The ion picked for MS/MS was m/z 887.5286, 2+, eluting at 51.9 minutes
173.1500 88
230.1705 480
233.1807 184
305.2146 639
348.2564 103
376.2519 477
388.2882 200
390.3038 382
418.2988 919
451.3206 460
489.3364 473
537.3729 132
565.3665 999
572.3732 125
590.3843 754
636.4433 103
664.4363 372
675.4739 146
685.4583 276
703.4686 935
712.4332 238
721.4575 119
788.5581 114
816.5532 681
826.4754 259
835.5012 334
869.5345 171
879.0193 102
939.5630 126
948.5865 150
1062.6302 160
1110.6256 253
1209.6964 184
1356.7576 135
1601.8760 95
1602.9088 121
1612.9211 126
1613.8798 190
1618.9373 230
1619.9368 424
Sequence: (+304.21)-LFVGNLNFNK(+304.21) - 99%
Modified residues: a TMTpro tag on the N-terminus and a TMTpro tag on K10
Calculated mass: 1773.0434 Da
Source protein: Nucleolin (NCL, P19338)
Protein positions: 309-318
Termini: one end was not made by the enzyme
Fragment matches: 305.2146 (tag ion) | 390.3038 (a1) | 418.2988 (b1) | 451.3206 (y1) | 537.3729 (a2) | 565.3665 (b2) | 636.4433 (a3) | 664.4363 (b3) | 712.4332 (y3) | 721.4575 (b4) | 826.4754 (y4) | 835.5012 (b5) | 879.0193 (precursor-NH3++) | 939.5630 (y5) | 948.5865 (b6) | 1062.6302 (b7) | 1110.6256 (y7) | 1209.6964 (b8) | 1356.7576 (y9)

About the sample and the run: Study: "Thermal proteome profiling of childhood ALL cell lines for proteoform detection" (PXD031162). Sampled organism(s): Homo sapiens. The proteins had been digested by trypsin. The peptide ions were fragmented by HCD; the mass spectrometer was Q Exactive HF.